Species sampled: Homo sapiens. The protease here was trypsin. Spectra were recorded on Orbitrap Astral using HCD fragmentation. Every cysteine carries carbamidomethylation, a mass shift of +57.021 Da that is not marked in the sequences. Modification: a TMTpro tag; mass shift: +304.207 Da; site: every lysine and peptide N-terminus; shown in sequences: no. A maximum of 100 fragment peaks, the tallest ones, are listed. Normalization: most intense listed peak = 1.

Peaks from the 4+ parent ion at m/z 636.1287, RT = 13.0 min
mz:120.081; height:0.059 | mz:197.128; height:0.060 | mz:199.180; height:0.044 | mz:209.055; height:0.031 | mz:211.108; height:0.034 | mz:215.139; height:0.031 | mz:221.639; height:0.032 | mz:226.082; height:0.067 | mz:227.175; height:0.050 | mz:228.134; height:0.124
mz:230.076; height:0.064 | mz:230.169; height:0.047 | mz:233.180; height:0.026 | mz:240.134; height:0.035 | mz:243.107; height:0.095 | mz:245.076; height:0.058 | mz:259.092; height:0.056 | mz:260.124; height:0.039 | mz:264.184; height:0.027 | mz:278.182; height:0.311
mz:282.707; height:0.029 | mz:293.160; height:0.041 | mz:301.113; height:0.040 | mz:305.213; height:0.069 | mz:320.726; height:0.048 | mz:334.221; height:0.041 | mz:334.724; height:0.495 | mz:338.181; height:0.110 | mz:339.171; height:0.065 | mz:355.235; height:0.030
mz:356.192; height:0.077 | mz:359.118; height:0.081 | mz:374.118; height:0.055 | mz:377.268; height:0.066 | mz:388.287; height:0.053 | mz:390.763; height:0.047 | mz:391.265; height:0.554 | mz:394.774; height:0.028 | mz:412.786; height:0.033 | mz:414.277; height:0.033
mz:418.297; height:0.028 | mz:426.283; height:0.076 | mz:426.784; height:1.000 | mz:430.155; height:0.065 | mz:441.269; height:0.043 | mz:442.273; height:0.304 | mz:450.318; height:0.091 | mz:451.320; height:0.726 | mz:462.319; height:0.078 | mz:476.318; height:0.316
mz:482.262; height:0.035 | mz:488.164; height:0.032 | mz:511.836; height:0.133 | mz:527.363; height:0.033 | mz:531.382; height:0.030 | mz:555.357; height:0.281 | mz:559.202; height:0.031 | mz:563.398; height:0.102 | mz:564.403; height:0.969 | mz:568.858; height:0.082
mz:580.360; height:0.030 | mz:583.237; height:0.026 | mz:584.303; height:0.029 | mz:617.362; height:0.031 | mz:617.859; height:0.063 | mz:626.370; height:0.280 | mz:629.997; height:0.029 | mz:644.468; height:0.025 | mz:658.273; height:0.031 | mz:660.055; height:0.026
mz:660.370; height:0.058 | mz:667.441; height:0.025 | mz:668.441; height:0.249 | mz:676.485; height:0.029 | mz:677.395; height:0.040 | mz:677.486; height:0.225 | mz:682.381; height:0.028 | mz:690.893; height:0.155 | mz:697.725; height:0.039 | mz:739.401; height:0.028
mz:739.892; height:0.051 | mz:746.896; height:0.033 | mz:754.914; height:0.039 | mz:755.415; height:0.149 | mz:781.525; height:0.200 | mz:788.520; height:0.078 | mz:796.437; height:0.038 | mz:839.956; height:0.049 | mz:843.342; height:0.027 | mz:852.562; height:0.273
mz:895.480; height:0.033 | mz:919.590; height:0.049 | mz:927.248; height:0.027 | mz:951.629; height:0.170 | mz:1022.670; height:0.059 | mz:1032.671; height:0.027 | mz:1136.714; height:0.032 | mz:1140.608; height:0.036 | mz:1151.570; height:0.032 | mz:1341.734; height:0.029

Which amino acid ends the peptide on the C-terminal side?
K (lysine).

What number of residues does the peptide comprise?
Its length is 17 residues.

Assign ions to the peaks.
- y_1, 451.320
- y_2, 564.403
- y_2++, 282.707
- y_3, 677.486
- y_5, 919.590
- y_6, 1032.671
- b_1, 442.273
- b_1++, 221.639
- b_2, 555.357
- b_2++, 278.182
- b_3, 668.441
- b_3++, 334.724
- b_4, 781.525
- b_4++, 391.265
- b_5, 852.562
- b_5++, 426.784
- b_6, 951.629
- b_6++, 476.318
- b_7, 1022.670
- b_7++, 511.836
- b_8, 1136.714
- b_8++, 568.858
- b_9++, 626.370
- b_10++, 690.893
- b_11++, 755.415
- y_4-NH3, 788.520
- b_9-H2O++, 617.362
- b_9-NH3++, 617.859
- b_10-NH3++, 682.381
- b_11-NH3++, 746.896
- a_1, 414.277
- a_2, 527.363
- int. IL-CO, 199.180
- int. IL, 227.175
- int. LN, 228.134
- int. ND, 230.076
- int. NQ, 243.107
- int. DE, 245.076
- int. EE, 259.092
- int. AND, 301.113
- int. QLL, 355.235
- int. LNQ, 356.192
- int. NDE, 359.118
- int. DEE, 374.118
- int. ANDE, 430.155
- int. NDEE, 488.164
- tag ion, 305.213

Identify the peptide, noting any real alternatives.
HILLAVANDEELNQLLK (confident)

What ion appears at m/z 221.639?
Assignment for m/z 221.639: b_1++, i.e. the first residue (H), charge 2+.